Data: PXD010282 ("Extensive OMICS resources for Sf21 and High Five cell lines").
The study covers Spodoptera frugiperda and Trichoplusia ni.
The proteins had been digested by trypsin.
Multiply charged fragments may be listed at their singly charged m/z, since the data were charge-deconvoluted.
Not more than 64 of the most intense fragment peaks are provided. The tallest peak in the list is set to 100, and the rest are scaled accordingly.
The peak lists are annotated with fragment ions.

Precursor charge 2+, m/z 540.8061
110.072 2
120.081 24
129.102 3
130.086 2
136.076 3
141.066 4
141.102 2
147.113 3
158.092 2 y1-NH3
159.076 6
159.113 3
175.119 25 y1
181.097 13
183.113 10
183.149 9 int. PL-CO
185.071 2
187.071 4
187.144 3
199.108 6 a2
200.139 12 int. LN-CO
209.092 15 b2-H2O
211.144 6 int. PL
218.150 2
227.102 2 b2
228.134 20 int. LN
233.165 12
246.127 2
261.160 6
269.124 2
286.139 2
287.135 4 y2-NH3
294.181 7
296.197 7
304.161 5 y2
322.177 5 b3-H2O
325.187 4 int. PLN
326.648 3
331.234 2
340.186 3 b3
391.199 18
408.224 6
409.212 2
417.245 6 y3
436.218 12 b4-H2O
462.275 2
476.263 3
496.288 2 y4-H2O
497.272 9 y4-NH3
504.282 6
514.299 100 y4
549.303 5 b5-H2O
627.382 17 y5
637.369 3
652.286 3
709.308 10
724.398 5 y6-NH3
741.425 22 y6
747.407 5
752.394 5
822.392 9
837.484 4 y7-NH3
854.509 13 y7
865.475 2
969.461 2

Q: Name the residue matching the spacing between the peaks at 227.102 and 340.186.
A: They sit 113.084 apart, and that matches leucine or isoleucine (L/I) (residue mass 113.084).

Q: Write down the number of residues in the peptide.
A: It has 9 residues.

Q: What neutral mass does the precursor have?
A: The calculation (m/z − 1.00728) × 2 returns 1079.598 Da.

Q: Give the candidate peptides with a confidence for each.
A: EPLNIPIER 99%

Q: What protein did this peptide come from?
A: DENN domain-containing protein Crag isoform X1 (LOC118274167, A0A9R0DBY9, Spodoptera frugiperda), residues 331 to 339; the same sequence is also encoded elsewhere (other genes: 2).

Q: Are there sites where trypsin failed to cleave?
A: No missed cleavages.

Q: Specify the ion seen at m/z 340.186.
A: m/z 340.186 is b3: the first 3 residues (EPL), charge 1+.